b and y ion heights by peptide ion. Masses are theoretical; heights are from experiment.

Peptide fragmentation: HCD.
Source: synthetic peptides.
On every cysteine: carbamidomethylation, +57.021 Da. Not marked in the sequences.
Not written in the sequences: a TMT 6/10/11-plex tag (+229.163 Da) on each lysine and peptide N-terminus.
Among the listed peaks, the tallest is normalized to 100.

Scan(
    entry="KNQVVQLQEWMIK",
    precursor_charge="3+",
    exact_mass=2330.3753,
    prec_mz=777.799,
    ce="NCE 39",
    mz=np.array([294.218, 351.239, 376.276, 415.268, 464.803, 489.360, 514.337, 578.366, 587.428, 620.400, 634.908, 698.937, 701.471, 763.459, 806.480, 829.530, 856.498, 922.019, 928.598, 935.522, 1027.666, 1063.581, 1155.725, 1176.665, 1268.809, 1304.723, 1403.792]),
    h=np.array([1, 5, 51, 49, 58, 42, 55, 100, 4, 34, 25, 23, 3, 22, 23, 7, 4, 1, 9, 12, 8, 8, 5, 5, 2, 2, 1]),
    ann=["b(1)++", "b(2)++", "y(1)", "b(3)++", "b(4)++", "y(2)", "b(5)++", "b(6)++", "b(1)", "y(3)", "b(7)++", "b(8)++", "b(2)", "b(9)++", "y(4)", "b(3)", "b(10)++", "b(11)++", "b(4)", "y(5)", "b(5)", "y(6)", "b(6)", "y(7)", "b(7)", "y(8)", "y(9)"]
)

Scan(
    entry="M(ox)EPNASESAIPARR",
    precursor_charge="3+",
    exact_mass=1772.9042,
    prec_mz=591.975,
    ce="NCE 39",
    mz=np.array([175.119, 250.159, 306.701, 331.220, 342.219, 377.206, 385.735, 402.257, 450.257, 499.310, 506.248, 529.291, 612.394, 634.839, 683.431, 699.360, 717.344, 770.463, 788.381, 800.404, 875.413, 899.506, 986.538, 1004.456, 1091.488, 1162.525]),
    h=np.array([72, 52, 10, 2, 6, 7, 52, 3, 8, 100, 29, 6, 11, 53, 8, 11, 15, 11, 14, 3, 5, 3, 3, 2, 2, 4]),
    ann=["y(1)", "y(4)++", "y(5)++", "y(2)", "y(6)++", "b(1)", "y(7)++", "y(3)", "y(8)++", "y(4)", "b(2)", "y(10)++", "y(5)", "y(12)++", "y(6)", "y(13)++", "b(4)", "y(7)", "b(5)", "b(13)++", "b(6)", "y(8)", "y(9)", "b(7)", "b(8)", "b(9)"]
)

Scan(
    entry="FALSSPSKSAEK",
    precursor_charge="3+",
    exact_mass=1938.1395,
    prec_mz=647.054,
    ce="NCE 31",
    mz=np.array([376.276, 377.239, 448.276, 505.318, 510.826, 554.342, 561.360, 576.355, 602.869, 638.887, 648.392, 663.387, 682.403, 689.901, 717.922, 735.424, 746.443, 781.961, 919.509, 1107.677, 1204.730, 1378.794]),
    h=np.array([67, 68, 52, 17, 14, 5, 47, 21, 88, 37, 32, 34, 19, 83, 15, 29, 58, 100, 4, 3, 8, 3]),
    ann=["y(1)", "b(1)", "b(2)", "y(2)", "y(5)++", "y(6)++", "b(3)", "y(3)", "y(7)++", "b(8)++", "b(4)", "y(4)", "b(9)++", "y(9)++", "b(10)++", "b(5)", "y(10)++", "y(11)++", "b(7)", "y(6)", "y(7)", "y(9)"]
)

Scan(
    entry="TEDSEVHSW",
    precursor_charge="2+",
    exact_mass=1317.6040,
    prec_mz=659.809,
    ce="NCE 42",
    mz=np.array([205.097, 292.129, 331.218, 429.188, 460.260, 575.287, 662.319, 791.362, 890.430]),
    h=np.array([7, 3, 4, 3, 7, 33, 24, 100, 26]),
    ann=["y(1)", "y(2)", "b(1)", "y(3)", "b(2)", "b(3)", "b(4)", "b(5)", "b(6)"]
)

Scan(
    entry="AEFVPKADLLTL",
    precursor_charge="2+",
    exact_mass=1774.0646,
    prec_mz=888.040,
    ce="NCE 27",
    mz=np.array([233.150, 301.207, 430.250, 565.852, 577.318, 601.371, 658.884, 673.418, 676.387, 715.426, 771.968, 822.492, 1099.692, 1130.697, 1198.761, 1345.829, 1474.872]),
    h=np.array([2, 9, 14, 6, 11, 7, 100, 1, 35, 27, 79, 55, 20, 1, 4, 4, 3]),
    ann=["y(2)", "b(1)", "b(2)", "b(6)++", "b(3)", "b(7)++", "b(8)++", "y(10)++", "b(4)", "b(9)++", "b(10)++", "b(11)++", "y(8)", "b(6)", "y(9)", "y(10)", "y(11)"]
)